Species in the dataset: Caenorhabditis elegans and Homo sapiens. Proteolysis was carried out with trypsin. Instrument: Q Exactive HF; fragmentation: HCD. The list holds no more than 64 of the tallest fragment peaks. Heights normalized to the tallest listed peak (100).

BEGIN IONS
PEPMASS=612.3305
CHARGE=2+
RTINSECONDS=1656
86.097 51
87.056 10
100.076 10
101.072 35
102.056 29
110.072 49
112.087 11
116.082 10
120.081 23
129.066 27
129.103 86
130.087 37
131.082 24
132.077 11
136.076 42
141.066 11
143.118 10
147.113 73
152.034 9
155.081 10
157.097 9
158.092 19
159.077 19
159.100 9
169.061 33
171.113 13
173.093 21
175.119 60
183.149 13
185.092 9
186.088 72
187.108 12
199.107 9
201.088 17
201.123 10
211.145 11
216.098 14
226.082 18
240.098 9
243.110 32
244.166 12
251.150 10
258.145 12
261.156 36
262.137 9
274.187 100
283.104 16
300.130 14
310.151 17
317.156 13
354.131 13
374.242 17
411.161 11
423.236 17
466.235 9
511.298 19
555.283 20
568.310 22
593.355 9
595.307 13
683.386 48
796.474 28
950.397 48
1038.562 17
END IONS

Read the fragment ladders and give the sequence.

With a charge of 2+, the precursor at m/z 612.3305 amounts to 1222.646 Da as a neutral molecule.

y series, reading in from the C-terminus, initial value water plus a proton (19.018):
y1 147.113: +128.095 = K
y2 261.156: +114.043 = N
y3 374.242: +113.086 = L/I
y4 511.298: +137.056 = H
y6 683.386: +172.088 = a mass that would fit A + T
y7 796.474: +113.088 = L/I
y9 1038.562: +242.088 = a mass that would fit N + Q
Delta (MH+ - last y): 185.09 = a mass that would fit A + N, or G + Q

b series, read from the N-terminus, starting from a proton (1.007):
b2 186.088: +185.081 = a mass that would fit A + N, or G + Q
b3 300.130: +114.042 = N

b 300.130 plus y 796.474 differs from the neutral mass plus two protons by 128.06 = Q

Reading, N- to C-terminus: <gap 185.081>NQL<gap 172.088>HLNK (unresolved stretches are given as masses). L is written for L/I.

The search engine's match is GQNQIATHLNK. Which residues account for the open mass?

GQ accounts for the 185.081 gap (calc. 185.080).
AT accounts for the 172.088 gap (calc. 172.085).
Its calculated mass is 1222.642 Da, and the precursor gives 1222.646.

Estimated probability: 99%
Annotated peaks: y1 (147.113); y2 (261.156); y3 (374.242); y4 (511.298); y6 (683.386); y7 (796.474); y9 (1038.562); b2 (186.088); b3 (300.130); y1-H2O (129.103); y1-NH3 (130.087); b2-NH3 (169.061); b3-NH3 (283.104); b4-NH3 (411.161); a2 (158.092); internal ATH (310.151); internal IATH (423.236); immonium L/I (86.097); immonium N (87.056); immonium Q (101.072); immonium H (110.072)